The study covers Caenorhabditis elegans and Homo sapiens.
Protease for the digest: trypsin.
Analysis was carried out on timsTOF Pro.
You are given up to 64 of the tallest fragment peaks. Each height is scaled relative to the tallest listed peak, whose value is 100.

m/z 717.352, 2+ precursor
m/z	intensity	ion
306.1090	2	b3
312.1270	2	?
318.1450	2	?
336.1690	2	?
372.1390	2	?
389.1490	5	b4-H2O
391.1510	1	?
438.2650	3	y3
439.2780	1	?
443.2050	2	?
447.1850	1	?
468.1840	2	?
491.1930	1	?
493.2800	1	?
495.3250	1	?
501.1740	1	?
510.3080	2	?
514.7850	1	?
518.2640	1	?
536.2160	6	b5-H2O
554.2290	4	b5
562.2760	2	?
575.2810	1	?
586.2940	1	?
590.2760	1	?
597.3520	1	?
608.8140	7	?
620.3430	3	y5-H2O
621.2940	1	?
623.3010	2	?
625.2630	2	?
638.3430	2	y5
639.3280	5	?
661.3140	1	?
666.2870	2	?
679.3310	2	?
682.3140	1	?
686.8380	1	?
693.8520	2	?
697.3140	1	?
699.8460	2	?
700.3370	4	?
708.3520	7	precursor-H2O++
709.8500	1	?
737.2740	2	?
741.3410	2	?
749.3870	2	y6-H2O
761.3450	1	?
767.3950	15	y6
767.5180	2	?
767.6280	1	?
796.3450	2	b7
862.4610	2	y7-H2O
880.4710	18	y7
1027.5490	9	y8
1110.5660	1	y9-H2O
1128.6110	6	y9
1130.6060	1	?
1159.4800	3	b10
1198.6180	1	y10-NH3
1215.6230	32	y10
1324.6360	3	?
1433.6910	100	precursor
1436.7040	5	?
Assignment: SMSTFIEEAYKK
Confidence: 0.99
Lower-ranked matches: nothing close
Modified residues: none | Monoisotopic mass: 1432.6908 Da | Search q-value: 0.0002 | Protein match: Centromere protein Q (CENPQ, Q7L2Z9) | Position in protein: 253-264 | Measured neutral mass: 1432.689 Da | Order not shown by the fragments: S1-M2, E8-A9